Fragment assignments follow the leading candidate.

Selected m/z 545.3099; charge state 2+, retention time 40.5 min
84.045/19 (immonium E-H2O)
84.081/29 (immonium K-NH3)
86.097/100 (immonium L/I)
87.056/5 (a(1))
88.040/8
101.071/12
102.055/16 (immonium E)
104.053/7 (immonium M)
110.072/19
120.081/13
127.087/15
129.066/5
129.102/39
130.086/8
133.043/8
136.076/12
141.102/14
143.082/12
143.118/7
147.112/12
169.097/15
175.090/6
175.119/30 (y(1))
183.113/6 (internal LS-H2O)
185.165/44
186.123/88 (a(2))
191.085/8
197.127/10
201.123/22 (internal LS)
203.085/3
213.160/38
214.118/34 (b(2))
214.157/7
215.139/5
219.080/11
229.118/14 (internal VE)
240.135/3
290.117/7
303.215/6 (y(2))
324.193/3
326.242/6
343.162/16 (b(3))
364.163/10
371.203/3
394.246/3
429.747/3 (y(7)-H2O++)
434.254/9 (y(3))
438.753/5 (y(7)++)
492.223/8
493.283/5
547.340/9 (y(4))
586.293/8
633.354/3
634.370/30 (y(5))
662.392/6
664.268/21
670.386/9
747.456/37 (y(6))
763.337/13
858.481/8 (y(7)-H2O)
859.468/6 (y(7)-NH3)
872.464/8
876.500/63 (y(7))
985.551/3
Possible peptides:
- NVELSIMKR [99%]
Intensity explained: 56%; Cleavages seen: 7 of 8; Observed mass: 1088.605 Da; Order not fixed by the main ion series: N1-V2

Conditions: The sample is from Dreissena polymorpha. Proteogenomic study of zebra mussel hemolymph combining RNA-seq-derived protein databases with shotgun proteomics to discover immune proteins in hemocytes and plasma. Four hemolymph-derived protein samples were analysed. Protease: trypsin. Which instrument? Q Exactive.